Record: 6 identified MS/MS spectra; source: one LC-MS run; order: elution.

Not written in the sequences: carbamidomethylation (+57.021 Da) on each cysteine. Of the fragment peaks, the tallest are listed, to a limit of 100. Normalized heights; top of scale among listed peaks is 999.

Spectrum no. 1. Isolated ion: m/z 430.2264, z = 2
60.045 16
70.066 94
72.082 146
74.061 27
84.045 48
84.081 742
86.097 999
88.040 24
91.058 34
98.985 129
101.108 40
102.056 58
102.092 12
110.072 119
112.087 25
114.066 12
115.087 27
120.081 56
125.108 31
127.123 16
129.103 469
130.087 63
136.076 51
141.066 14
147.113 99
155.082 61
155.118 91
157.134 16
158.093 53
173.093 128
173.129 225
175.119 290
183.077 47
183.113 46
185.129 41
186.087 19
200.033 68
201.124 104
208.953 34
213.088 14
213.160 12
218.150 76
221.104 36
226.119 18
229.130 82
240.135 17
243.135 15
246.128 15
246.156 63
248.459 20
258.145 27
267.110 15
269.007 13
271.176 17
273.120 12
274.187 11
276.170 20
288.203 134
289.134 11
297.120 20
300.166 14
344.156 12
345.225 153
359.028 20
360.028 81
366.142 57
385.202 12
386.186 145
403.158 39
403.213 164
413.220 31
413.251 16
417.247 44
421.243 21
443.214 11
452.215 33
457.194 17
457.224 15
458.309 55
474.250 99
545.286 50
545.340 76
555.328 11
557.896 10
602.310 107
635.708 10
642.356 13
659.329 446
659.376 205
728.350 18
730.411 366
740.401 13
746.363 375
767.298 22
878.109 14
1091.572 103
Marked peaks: 60.05 = immonium S; 70.07 = immonium P; 86.10 = immonium L/I; 112.09 = immonium R-NH3; 158.09 = y1-NH3; 173.13 = a2; 175.12 = y1; 183.11 = b2-H2O; 186.09 = internal-GGA; 201.12 = b2; 240.14 = b3-H2O; 258.15 = b3; 273.12 = internal-SGGA; 289.13 = y2-NH3; 385.20 = y3-H2O; 386.19 = y3-NH3; 403.21 = y3; 457.22 = y4-NH3; 474.25 = y4; 545.29 = y5; 602.31 = y6; 659.33 = y7; 728.35 = y8-H2O; 746.36 = y8
Matches:
1) LSGGAAPMR, probability 0.99
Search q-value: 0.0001

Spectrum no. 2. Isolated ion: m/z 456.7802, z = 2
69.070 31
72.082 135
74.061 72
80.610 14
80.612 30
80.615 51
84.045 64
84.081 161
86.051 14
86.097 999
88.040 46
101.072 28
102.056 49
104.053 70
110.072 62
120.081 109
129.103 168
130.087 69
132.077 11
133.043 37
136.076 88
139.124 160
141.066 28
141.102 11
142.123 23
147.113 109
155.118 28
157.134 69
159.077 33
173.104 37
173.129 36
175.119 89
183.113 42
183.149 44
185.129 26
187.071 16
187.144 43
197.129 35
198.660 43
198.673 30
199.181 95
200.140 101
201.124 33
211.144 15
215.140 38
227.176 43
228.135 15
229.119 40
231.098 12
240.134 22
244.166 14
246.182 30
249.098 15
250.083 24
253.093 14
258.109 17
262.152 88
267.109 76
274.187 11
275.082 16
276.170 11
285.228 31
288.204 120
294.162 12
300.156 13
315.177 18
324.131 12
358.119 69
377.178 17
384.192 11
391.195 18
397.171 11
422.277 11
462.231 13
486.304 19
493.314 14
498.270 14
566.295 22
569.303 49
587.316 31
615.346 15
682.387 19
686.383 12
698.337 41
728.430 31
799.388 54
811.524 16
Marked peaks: 74.06 = immonium T; 84.05 = immonium E-H2O; 86.10 = immonium L/I; 102.06 = immonium E; 157.13 = a2; 175.12 = y1; 185.13 = b2; 276.17 = y2; 486.30 = y4; 615.35 = y5; 728.43 = y6
Matches:
1) AILEPLTR, probability 0.90
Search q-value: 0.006

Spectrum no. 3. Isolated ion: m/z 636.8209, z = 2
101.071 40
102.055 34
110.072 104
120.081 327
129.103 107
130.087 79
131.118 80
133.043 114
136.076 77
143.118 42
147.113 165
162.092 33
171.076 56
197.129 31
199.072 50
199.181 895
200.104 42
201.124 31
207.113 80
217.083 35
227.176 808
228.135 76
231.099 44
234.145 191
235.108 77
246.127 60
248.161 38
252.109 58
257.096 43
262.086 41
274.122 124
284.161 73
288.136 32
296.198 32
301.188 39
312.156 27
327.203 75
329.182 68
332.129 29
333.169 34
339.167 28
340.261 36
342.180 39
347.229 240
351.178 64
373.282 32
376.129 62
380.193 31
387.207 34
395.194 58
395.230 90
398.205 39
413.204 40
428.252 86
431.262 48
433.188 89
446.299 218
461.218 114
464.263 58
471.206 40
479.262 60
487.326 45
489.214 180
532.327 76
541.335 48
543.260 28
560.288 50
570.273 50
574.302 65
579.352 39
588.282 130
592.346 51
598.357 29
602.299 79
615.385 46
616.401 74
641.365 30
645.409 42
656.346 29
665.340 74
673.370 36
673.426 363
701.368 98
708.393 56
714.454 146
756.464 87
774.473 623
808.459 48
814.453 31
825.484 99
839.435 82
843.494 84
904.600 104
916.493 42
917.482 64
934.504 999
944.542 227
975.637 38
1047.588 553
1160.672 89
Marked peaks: 101.07 = immonium Q; 102.06 = immonium E; 120.08 = immonium F; 129.10 = y1-H2O; 130.09 = y1-NH3; 147.11 = y1; 207.11 = a2; 235.11 = b2; 248.16 = y2; 288.14 = b3-H2O; 395.23 = y3; 579.35 = y5; 708.39 = y6; 839.44 = y7
Matches:
1) FSAQMEAIFTK, probability 0.90
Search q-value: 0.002
Probably co-isolated: ILICTGGIVLSK [z=2] - 227.18 = b2; 234.15 = y2; 340.26 = b3; 347.23 = y3; 446.30 = y4; 616.40 = y6; 673.43 = y7; 774.47 = y8; 934.50 = y9; 1047.59 = y10; 1160.67 = y11

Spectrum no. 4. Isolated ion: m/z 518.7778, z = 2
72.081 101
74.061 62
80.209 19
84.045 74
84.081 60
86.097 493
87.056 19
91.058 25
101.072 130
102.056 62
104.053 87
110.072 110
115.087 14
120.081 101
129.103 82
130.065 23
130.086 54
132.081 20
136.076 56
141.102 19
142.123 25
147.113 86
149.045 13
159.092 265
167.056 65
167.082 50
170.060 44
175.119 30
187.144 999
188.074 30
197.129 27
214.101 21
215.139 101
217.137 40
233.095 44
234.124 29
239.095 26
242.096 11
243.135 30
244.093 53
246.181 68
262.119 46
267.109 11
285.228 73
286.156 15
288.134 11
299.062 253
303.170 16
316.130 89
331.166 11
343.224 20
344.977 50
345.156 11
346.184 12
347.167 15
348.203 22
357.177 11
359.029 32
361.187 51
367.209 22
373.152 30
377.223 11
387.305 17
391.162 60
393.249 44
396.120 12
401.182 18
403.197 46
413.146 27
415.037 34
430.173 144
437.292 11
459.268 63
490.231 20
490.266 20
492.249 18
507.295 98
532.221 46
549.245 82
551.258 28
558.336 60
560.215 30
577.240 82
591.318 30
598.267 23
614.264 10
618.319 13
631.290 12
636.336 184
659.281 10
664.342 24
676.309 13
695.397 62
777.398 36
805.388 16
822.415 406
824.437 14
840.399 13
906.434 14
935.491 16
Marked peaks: 72.08 = immonium V; 74.06 = a1; 84.05 = immonium E-H2O; 84.08 = immonium K-NH3; 86.10 = immonium L/I; 87.06 = immonium N; 102.06 = immonium E; 120.08 = immonium F; 129.10 = y1-H2O; 130.09 = y1-NH3; 147.11 = y1; 159.09 = immonium W; 187.14 = a2; 197.13 = b2-H2O; 215.14 = b2; 234.12 = internal-NF-CO; 244.09 = internal-EN; 246.18 = y2; 262.12 = internal-NF; 288.13 = internal-WE-CO; 316.13 = internal-WE; 361.19 = internal-NFV; 373.15 = internal-ENF-H2O; 391.16 = internal-ENF; 393.25 = y3; 403.20 = y6-NH3^2; 430.17 = internal-WEN; 490.23 = internal-ENFV; 490.27 = y4-NH3; 507.30 = y4; 577.24 = internal-WENF; 618.32 = y5-H2O; 636.34 = y5; 805.39 = y6-NH3; 822.42 = y6; 935.49 = y7
Matches:
1) TLWENFVK, probability 0.99
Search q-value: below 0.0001
Probably co-isolated: QMLENLEHVLNGR [z=3] - 175.12 = y1; 346.18 = y3; 459.27 = y4; 558.34 = y5; 695.40 = y6; 824.44 = y7

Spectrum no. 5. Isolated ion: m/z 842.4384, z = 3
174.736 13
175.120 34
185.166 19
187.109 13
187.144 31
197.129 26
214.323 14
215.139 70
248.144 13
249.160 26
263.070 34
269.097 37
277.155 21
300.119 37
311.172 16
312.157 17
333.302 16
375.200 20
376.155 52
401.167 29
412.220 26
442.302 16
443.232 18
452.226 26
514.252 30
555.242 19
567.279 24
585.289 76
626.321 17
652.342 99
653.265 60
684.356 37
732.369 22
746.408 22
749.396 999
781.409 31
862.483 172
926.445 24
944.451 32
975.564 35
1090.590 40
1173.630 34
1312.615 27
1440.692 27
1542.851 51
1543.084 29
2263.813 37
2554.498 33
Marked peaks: 175.12 = y1; 187.14 = a2; 197.13 = b2-H2O; 215.14 = b2; 249.16 = internal-YL-CO; 263.07 = internal-M(ox)D; 277.16 = internal-YL; 300.12 = internal-PSD; 375.20 = y6^2; 376.16 = internal-LM(ox)D; 401.17 = internal-TPSD; 452.23 = y3; 514.25 = b5; 585.29 = internal-PSDTLA; 652.34 = y5; 732.37 = y6-NH3; 749.40 = y6; 781.41 = b8-H2O; 862.48 = y7; 975.56 = y8; 1090.59 = y9; 1173.63 = y10-CH4SO
Matches:
1) ITPSDTLAVNYLM(ox)DLLPSLYNR, probability 0.90
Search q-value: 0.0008

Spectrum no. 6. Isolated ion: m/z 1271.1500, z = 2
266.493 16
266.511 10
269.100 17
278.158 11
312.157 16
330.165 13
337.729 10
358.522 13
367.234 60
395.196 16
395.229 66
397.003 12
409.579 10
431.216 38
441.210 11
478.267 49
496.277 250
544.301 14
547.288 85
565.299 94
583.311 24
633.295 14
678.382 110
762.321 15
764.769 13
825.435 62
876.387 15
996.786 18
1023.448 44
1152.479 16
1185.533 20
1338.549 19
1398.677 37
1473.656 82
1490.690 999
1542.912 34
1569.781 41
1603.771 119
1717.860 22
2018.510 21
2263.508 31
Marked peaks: 312.16 = internal-SLE-H2O; 330.17 = internal-SLE; 367.23 = a4; 395.23 = b4; 431.22 = internal-TSLE; 478.27 = b5-H2O; 496.28 = b5; 565.30 = b6-H2O; 583.31 = b6; 633.30 = y5; 678.38 = b7-H2O; 825.44 = b8; 876.39 = y7; 1023.45 = y8; 1473.66 = y12-NH3; 1490.69 = y12; 1603.77 = y13
Matches:
1) (pyro)-QLGITSLELLPIQEFNENENTR, probability 0.90
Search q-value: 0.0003

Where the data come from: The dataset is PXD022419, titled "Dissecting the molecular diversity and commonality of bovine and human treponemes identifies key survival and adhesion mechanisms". The sample: organism: Treponema phagedenis; material: cell pellet. For digestion, trypsin was used. The data come from Q Exactive.